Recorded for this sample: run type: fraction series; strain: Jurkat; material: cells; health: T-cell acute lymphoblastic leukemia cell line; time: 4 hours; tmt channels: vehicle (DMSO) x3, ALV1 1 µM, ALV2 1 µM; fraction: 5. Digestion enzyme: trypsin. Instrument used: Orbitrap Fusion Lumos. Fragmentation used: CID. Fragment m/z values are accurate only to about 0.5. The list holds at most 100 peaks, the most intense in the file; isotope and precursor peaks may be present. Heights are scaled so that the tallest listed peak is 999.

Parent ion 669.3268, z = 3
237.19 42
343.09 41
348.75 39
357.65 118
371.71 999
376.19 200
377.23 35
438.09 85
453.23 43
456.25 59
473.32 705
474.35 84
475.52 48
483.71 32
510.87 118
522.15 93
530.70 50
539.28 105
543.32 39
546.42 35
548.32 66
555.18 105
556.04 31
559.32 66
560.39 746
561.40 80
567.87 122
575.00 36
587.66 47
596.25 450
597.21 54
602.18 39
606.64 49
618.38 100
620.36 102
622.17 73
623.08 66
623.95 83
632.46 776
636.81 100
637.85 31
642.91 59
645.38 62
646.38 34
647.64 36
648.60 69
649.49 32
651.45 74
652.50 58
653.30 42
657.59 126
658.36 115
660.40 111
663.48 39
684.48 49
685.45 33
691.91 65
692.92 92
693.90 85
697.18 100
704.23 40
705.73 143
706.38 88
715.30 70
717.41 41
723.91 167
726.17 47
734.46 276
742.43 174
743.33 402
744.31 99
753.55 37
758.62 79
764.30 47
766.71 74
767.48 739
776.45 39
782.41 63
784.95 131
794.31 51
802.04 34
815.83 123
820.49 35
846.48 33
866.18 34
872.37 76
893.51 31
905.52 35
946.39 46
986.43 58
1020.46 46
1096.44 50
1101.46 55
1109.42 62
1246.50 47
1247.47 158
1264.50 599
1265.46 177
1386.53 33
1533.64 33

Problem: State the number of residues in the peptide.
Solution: Residue count: 14.

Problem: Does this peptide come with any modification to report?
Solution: Yes, namely carbamidomethylation on C2 and a TMT 6/10/11-plex tag on K14.

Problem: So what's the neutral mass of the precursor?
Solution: Subtract 1.00728 from the m/z and multiply the result by 3: 2004.959 Da.

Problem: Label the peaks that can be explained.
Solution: 376.19 y1 +K(+229.16); 473.32 y2 +P; 620.36 y3 +F; 734.46 y4 +N; 692.92 y9^2; 784.95 y11^2 +PS; 438.09 b3 +NC(+57.02)Y; 622.17 b5 +PS; 1109.42 b9; 555.18 b9^2; 636.81 b10^2 +Y; 1386.53 b11 +N; 1533.64 b12 +F; 767.48 b12^2; 815.83 b13^2 +P; 456.25 y2-NH3; 717.41 y4-NH3; 377.23 y1 13C; 474.35 y2 13C

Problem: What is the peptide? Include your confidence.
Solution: NC(+57.02)YPSPLNYYNFPK(+229.16), 0.99